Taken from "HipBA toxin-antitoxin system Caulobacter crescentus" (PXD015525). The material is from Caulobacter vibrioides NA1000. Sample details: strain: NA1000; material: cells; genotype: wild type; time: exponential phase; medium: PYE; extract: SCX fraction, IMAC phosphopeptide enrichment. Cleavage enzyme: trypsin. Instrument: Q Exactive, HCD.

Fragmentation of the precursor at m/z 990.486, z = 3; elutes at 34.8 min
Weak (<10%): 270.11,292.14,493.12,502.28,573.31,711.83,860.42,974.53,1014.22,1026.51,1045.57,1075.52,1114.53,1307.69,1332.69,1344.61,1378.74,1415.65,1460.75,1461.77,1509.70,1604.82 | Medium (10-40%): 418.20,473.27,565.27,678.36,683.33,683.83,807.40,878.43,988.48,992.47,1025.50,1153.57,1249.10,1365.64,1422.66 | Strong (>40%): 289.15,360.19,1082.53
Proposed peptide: [Formyl]-IFAIPGHPIAGTEQSGPDAGFAELFENR
Confidence: very likely
Competing matches: none found
Mods: formylation on the N-terminus
Elemental formula: C134H197N35O42
Intensity explained: 82%
Backbone bonds with an ion: 17 of 27
From protein: prephenate dehydrogenase (CCNA_02307, A0A0H3CA35)
Residues: 120-147
Protein's organism: Caulobacter vibrioides
Precursor neutral mass: 2968.436 Da
Order taken from the database: I1-F2, P5-I9, G11-E13, P17-D18, E26-R28
Interpreted peaks:
mz,ion
270.11,int(GPD)
289.15,b(2)
292.14,int(PGH)
360.19,b(3)
418.20,y(3)
473.27,b(4)
502.28,int(PGHPI)
565.27,y(4)
573.31,int(PGHPIA)
678.36,y(5)
683.33,y(12)²⁺
683.83,y(12)²⁺ isotope
711.83,y(13)²⁺
807.40,y(6)
860.42,y(7)-H2O
878.43,y(7)
974.53,b(9)
1025.50,y(8)
1045.57,b(10)
1082.53,y(9)
1153.57,y(10)
1249.10,y(24)²⁺
1332.69,b(13)
1365.64,y(12)
1422.66,y(13)
1460.75,b(14)
1509.70,y(14)
1604.82,b(16)